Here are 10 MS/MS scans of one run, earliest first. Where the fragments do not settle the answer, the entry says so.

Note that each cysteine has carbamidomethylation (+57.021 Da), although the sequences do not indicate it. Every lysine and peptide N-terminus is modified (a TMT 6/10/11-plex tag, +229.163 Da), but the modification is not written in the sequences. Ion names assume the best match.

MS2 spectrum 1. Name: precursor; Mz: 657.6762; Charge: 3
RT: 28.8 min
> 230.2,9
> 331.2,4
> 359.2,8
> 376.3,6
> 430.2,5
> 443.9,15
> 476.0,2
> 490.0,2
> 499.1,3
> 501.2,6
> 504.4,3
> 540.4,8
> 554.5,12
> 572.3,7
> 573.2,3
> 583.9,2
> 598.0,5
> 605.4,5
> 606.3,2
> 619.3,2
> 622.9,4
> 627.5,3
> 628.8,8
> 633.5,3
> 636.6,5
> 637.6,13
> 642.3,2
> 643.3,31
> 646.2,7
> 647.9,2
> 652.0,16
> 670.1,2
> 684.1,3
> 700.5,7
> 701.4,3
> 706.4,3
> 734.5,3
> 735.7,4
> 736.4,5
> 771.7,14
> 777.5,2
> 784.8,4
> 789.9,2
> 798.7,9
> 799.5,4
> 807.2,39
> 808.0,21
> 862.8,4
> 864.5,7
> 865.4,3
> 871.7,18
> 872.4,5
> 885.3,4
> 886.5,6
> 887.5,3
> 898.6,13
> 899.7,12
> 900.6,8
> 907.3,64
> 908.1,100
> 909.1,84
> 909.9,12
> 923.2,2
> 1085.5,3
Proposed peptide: not identified

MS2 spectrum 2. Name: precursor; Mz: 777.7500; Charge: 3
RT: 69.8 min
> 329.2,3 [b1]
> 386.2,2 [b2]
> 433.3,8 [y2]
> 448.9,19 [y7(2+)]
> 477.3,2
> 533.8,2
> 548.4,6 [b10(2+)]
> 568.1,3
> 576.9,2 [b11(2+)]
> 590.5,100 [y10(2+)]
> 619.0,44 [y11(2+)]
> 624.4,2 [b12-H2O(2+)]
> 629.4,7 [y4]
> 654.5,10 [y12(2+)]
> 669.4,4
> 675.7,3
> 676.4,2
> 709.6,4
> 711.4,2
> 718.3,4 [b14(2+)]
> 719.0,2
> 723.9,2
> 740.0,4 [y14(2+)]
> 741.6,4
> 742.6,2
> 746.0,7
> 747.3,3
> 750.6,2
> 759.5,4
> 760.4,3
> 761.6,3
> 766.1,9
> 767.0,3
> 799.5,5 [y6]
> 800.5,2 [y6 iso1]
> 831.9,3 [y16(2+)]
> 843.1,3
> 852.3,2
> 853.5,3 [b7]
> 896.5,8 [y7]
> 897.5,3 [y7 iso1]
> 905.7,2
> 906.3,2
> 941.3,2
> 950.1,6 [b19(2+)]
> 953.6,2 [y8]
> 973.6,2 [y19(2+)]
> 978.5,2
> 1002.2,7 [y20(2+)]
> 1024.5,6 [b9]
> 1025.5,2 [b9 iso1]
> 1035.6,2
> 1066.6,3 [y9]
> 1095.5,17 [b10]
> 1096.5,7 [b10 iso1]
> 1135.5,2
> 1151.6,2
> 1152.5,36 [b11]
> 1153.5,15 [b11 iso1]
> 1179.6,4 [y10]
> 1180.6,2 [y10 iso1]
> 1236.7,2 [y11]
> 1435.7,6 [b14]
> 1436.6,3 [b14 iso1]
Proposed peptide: VGP[Oxidation]P[Oxidation]GPSGNAGP[Oxidation]P[Oxidation]GPP[Oxidation]GPVGK [moderate, 65%]; VGPP[Oxidation]GP[Oxidation]SGNAGP[Oxidation]P[Oxidation]GPP[Oxidation]GPVGK [very weak, 5%]

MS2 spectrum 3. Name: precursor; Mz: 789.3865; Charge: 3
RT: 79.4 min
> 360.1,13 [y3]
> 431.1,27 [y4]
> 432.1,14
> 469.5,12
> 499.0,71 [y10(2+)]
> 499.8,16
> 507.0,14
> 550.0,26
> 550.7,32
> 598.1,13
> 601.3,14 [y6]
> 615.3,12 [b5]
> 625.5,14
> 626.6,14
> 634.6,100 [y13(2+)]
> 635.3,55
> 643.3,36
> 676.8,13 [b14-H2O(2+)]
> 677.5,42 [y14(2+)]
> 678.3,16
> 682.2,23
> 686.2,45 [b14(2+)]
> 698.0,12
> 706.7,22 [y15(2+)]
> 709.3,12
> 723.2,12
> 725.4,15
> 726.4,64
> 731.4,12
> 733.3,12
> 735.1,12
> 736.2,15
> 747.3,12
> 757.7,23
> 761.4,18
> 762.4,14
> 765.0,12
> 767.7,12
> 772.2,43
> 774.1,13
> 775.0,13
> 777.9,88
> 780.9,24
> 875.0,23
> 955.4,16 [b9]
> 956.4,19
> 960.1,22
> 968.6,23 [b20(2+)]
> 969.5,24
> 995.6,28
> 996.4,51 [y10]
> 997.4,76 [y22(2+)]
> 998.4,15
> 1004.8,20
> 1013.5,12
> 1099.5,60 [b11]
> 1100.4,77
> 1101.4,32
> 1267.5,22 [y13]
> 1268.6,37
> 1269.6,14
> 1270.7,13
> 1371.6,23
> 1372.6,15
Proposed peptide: GSP[Oxidation]GADGPAGSP[Oxidation]GTP[Oxidation]GPQGIAGQR [very weak, 35%]

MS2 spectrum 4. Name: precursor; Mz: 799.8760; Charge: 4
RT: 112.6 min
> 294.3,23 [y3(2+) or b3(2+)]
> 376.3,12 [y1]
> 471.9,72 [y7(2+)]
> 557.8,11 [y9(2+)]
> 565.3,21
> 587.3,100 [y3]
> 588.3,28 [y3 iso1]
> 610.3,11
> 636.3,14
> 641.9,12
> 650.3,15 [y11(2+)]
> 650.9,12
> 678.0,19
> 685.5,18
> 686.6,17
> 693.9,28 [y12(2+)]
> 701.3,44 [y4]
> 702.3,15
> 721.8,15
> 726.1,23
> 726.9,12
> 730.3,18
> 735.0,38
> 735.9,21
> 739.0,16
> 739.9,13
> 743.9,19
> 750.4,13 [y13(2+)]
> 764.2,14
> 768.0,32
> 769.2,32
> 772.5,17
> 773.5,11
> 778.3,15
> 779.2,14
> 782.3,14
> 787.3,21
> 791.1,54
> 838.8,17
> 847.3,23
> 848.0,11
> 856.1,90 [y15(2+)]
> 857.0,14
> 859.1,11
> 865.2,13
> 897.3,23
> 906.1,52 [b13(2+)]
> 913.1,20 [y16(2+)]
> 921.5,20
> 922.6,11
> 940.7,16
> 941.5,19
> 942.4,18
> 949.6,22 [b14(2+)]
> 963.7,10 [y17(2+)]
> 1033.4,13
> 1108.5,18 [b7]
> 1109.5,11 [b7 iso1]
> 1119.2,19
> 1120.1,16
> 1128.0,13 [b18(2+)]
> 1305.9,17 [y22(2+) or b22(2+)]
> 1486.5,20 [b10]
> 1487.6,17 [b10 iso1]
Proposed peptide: NDQDTW[Trp->Kynurenin]DYTNPNLSGQGDPGSNPNK [strong, 85%]
Modifications: oxidation to kynurenine on W6; Error: +0.1 ppm; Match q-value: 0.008; Source protein: Heterogeneous nuclear ribonucleoprotein L (Hnrnpl, Q8R081)

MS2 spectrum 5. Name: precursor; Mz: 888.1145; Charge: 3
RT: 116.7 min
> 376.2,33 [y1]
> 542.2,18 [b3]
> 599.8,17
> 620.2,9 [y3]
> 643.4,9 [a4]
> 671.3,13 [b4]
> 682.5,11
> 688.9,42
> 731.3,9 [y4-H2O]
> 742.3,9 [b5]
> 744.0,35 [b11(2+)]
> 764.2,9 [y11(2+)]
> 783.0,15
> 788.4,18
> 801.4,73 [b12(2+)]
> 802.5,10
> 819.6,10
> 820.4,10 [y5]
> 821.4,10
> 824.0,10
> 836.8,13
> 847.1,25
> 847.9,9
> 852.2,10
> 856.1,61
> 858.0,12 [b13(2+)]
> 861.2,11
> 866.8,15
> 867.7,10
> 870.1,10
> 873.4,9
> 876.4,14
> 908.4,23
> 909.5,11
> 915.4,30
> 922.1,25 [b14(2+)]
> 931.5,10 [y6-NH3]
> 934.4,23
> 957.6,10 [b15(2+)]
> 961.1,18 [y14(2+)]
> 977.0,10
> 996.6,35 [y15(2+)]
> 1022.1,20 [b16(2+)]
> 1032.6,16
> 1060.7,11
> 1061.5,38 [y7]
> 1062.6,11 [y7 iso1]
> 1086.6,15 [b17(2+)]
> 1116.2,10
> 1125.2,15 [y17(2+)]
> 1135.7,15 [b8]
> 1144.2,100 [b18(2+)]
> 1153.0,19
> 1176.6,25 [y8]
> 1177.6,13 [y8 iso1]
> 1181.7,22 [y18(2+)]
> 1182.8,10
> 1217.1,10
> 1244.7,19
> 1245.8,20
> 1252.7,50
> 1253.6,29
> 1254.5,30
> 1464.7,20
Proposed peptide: ALQEAHQQTLDDLQAEEDK with a sodium ion in place of a proton (+21.982 Da) (unlocalised) [strong, 90%]

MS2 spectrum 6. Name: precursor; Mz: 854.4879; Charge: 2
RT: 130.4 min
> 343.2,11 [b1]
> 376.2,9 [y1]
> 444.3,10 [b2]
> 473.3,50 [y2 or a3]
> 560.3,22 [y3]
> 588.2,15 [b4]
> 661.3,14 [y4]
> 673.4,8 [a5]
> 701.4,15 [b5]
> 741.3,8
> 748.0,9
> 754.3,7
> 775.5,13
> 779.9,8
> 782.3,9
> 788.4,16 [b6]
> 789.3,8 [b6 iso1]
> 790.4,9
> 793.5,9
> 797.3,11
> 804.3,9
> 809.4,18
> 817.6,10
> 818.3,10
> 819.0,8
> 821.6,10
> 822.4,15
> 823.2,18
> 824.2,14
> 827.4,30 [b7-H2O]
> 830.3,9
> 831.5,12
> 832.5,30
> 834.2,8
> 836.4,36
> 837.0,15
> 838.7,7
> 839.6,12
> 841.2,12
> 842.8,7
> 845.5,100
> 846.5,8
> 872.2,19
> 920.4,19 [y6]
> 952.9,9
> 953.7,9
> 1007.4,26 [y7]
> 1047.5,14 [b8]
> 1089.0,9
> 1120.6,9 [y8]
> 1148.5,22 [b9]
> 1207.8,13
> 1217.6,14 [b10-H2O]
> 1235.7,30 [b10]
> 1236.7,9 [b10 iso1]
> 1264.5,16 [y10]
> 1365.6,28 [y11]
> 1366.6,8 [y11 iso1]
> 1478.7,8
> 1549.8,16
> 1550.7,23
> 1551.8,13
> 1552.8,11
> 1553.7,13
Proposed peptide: LTGSLSGW[Oxidation]TSPK [moderate, 75%]

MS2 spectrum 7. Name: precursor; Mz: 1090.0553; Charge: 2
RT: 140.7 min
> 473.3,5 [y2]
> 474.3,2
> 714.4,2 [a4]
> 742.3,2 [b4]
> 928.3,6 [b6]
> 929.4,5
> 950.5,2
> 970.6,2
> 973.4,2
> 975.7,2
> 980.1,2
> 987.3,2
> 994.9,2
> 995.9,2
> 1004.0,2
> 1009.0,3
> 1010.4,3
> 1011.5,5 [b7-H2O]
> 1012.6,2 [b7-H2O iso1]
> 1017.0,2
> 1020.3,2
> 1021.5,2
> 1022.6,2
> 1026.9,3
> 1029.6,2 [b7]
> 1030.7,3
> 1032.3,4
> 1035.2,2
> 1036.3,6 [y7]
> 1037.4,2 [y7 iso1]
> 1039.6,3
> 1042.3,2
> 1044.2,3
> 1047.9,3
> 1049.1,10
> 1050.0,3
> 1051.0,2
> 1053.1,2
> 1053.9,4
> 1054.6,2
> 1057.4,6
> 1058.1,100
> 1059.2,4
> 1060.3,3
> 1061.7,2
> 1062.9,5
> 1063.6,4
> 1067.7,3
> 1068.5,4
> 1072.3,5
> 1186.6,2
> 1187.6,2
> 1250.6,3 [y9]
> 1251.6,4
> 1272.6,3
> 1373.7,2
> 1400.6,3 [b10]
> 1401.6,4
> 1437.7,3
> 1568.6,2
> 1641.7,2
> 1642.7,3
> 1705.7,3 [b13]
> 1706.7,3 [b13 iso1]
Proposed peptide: LMHMADTIEEGTM[Oxidation]PK isolated at M+1 [moderate, 75%]

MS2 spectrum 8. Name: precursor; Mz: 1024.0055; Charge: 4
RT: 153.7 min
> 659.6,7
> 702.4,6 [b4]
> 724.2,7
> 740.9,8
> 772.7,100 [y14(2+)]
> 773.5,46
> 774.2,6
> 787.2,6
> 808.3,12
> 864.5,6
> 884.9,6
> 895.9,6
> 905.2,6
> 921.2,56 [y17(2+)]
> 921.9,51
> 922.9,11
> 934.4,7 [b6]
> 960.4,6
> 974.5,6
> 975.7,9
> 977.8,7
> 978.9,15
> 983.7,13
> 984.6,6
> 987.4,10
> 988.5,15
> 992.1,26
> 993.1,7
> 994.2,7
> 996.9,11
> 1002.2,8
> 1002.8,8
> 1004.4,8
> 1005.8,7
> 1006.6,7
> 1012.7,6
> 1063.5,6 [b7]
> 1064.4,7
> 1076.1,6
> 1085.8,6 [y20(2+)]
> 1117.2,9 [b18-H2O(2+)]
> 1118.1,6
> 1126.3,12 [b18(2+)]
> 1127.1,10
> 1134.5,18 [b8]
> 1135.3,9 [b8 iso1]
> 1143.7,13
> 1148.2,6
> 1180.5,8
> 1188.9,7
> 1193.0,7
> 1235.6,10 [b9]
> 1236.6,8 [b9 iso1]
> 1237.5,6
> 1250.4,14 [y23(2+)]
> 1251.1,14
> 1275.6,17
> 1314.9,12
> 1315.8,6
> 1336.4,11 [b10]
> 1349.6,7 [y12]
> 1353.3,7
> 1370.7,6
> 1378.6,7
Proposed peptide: QNTETMEATTQQDVDTDLPEAPPPPLEPAVM[Oxidation]ARPR isolated at M+2 [very weak, 30%]; QNTETMEATTQQDVDTDLPEAPPP[Oxidation]PLEPAVMARPR isolated at M+2 [very weak, 15%]; QNTETMEATTQQDVDTDLPEAPP[Oxidation]PPLEPAVMARPR isolated at M+2 [very weak, 10%]; QNTETMEATTQQDVDTDLPEAPPPPLEPAVMARP[Oxidation]R isolated at M+2 [very weak, 10%]

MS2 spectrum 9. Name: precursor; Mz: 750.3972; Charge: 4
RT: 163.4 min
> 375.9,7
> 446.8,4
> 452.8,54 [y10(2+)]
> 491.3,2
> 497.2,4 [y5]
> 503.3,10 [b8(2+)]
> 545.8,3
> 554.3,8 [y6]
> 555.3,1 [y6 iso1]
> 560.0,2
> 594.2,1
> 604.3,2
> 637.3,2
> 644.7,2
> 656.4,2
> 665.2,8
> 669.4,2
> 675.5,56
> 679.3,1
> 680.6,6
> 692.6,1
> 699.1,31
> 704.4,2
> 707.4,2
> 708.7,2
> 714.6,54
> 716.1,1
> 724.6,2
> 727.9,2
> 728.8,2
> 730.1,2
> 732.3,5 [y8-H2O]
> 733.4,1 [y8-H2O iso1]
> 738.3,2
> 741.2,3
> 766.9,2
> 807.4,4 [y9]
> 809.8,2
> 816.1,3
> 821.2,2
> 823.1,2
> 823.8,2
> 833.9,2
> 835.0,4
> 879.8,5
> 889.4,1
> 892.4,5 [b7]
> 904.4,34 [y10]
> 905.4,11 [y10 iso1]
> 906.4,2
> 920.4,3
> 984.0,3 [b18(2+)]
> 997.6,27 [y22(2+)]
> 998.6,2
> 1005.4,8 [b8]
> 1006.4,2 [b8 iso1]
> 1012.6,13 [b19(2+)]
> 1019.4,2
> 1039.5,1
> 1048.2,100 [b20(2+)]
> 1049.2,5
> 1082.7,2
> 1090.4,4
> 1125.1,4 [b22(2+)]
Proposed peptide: GYSGLQGLP[Oxidation]GLAGLHGDQGAPGPVGPAGPR [moderate, 70%]

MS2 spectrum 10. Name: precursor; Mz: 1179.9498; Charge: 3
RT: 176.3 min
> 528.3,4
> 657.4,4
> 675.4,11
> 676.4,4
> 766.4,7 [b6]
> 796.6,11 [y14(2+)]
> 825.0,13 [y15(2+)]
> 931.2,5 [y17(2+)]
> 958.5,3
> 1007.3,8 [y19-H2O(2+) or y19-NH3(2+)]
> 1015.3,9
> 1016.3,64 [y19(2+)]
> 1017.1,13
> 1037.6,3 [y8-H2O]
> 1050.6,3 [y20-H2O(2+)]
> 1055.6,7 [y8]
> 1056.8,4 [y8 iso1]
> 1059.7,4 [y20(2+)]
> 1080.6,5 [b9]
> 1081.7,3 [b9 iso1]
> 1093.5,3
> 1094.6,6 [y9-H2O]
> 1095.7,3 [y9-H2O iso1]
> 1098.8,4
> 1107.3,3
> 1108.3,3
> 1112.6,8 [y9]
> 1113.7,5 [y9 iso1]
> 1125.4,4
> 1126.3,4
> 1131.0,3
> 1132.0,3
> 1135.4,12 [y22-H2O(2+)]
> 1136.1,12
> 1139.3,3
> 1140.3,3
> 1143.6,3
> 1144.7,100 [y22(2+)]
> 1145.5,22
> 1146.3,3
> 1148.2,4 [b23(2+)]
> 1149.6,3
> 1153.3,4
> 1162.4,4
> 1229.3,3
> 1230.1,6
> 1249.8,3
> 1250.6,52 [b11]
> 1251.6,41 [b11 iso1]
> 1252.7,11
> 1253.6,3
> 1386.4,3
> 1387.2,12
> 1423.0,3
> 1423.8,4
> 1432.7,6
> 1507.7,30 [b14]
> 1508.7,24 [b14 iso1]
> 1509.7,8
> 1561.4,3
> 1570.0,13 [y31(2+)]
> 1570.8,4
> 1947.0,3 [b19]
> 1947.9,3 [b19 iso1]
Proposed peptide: GIP[Oxidation]GPVGEQGLP[Oxidation]GSP[Oxidation]GPDGPPGPMGP[Oxidation]P[Oxidation]GLP[Oxidation]GLK [very weak, 35%]

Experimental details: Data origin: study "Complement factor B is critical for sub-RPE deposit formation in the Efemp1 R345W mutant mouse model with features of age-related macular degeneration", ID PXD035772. The analysed material came from Mus musculus. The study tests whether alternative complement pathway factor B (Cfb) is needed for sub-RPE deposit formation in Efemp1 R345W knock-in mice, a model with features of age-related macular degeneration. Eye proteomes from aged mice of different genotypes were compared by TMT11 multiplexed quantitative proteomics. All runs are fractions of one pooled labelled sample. Protease: trypsin. Peptides were fragmented with CID and the spectra were recorded on Orbitrap Fusion Lumos. Low-resolution MS/MS; allow 0.5 m/z on fragment masses.